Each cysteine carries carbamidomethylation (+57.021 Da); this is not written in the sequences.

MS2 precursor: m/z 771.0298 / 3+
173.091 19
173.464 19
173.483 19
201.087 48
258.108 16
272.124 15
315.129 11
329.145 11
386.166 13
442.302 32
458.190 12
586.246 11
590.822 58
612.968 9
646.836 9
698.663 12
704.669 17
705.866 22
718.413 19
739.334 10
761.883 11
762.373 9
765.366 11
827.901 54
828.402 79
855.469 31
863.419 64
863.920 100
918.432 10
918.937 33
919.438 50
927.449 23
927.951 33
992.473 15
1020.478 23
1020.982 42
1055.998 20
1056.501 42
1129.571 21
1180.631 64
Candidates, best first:
#1 AEAGEQADETEPEVHFEPVVK, probability 0.99
Cleavages seen: 11 of 20; Protein match: Ran GTPase binding protein Sbp1 (sbp1, B6K2Q4); Protein's organism: Schizosaccharomyces japonicus; Order not fixed by the main ion series: A1-E2, D8-E9, T10-E11, P12-V14, F16-E17, P18-K21
Peaks accounted for: a2 173.09 | b2 201.09 | internal-EQ 258.11 | b3 272.12 | internal-GEQ 315.13 | b4 329.15 | internal-AGEQ 386.17 | y4 442.30 | b5 458.19 | b6 586.25 | y10²⁺ 590.82 | y12²⁺ 705.87 | y6 718.41 | y14²⁺ 827.90 | y14²⁺ 13C 828.40 | y7 855.47 | y15²⁺ 863.42 | y15²⁺ 13C 863.92 | y16-NH3²⁺ 918.94 | y16-NH3²⁺ 13C 919.44 | y16²⁺ 927.45 | y16²⁺ 13C 927.95 | y18²⁺ 1020.48 | y18²⁺ 13C 1020.98 | y19²⁺ 1056.00 | y19²⁺ 13C 1056.50 | y10 1180.63

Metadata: The sample was taken from Schizosaccharomyces japonicus. Sample details: material: vegetative cells; genotype: parental strain (untagged); treatment: no bait (parental control); extract: streptavidin enrichment of biotinylated proteins. Proteins were subjected to digestion with trypsin. Tandem mass spectra were obtained on Orbitrap Fusion by means of HCD fragmentation.